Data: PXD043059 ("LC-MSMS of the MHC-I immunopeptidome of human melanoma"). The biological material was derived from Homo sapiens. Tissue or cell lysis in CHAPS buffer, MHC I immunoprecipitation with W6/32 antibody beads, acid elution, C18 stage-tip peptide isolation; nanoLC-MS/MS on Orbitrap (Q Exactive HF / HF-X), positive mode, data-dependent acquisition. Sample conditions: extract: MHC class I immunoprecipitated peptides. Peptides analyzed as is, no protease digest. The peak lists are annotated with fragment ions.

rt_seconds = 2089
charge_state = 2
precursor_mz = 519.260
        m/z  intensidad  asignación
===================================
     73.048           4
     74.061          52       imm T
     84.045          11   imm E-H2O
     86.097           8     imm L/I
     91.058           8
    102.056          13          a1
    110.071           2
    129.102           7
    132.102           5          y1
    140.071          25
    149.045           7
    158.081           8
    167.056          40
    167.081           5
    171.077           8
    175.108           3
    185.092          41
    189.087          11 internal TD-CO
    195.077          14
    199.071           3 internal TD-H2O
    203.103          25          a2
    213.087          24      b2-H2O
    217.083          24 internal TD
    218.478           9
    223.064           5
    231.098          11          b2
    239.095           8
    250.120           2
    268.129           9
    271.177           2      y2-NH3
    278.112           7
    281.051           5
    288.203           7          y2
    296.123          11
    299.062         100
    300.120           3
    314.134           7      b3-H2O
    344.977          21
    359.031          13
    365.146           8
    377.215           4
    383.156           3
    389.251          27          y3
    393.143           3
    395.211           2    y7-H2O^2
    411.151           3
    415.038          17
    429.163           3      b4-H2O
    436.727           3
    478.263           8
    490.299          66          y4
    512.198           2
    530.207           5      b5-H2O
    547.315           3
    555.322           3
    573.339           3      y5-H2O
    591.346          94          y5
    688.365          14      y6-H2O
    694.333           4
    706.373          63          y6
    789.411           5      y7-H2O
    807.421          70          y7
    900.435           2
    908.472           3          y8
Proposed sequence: ETTDTTTRL
Match confidence: secure, 99%
Theoretical neutral mass: 1036.5037 Da
Protein match: Exportin-7 (XPO7, Q9UIA9)
Protein positions: 20-28
Organism: Homo sapiens
Neutral mass: 1036.505 Da
Order not fixed by the main ion series: none